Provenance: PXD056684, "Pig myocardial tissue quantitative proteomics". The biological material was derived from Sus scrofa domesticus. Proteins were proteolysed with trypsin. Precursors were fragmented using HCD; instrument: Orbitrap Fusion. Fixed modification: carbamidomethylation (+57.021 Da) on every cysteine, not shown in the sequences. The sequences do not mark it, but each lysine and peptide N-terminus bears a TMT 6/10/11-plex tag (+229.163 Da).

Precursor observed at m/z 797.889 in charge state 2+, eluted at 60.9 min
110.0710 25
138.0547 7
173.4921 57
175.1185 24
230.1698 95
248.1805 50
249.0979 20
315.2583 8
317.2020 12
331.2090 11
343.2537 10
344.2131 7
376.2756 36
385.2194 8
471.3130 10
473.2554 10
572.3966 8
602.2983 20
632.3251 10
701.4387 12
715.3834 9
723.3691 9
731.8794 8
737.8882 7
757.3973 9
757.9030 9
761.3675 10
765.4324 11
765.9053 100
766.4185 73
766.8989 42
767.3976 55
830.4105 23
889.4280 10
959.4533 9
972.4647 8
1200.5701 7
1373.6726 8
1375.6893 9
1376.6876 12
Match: SWEEQM[Oxidation]VEVGR (confidence 0.90)
Modifications: oxidation on M6; Molecular formula: C65[13C]4H108N17[15N]O23S; Calculated mass: 1593.7660 Da; Bonds covered: 6 of 10
What each peak is: 175.1185 (y1), 331.2090 (y3), 317.2020 (b1), 632.3251 (b3), 761.3675 (b4), 889.4280 (b5), 972.4647 (b6-CH4SO), 1200.5701 (b8-CH4SO), 230.1698 (cleaved tag)
Likely interfering peptide: NEEIDEM[Oxidation]IK, 2+, precursor 797.92. Ions: 376.2756 (y1), 473.2554 (b2), 602.2983 (b3), 715.3834 (b4), 830.4105 (b5), 959.4533 (b6)